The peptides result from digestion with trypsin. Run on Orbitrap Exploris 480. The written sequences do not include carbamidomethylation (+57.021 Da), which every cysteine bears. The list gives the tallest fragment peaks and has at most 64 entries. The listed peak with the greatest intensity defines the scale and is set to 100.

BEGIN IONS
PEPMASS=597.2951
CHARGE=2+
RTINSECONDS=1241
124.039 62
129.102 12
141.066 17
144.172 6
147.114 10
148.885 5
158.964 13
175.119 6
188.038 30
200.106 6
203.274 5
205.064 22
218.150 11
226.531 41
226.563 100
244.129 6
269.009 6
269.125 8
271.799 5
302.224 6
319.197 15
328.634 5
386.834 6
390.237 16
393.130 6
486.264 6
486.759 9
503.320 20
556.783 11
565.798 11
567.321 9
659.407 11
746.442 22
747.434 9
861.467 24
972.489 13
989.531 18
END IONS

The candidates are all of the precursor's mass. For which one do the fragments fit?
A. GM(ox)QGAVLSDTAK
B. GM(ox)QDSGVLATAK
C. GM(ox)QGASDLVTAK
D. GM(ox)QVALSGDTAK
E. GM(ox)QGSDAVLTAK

B

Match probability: 99%
Fragment matches: 147.114 y1, 218.150 y2, 319.197 y3, 390.237 y4, 503.320 y5, 659.407 y7, 746.442 y8, 861.467 y9, 989.531 y10, 205.064 b2, 129.102 y1-H2O, 972.489 y10-NH3, 486.264 y10-H2O 2+, 486.759 y10-NH3 2+, 141.066 b2-CH4SO, 269.125 b3-CH4SO, 244.129 int. SGV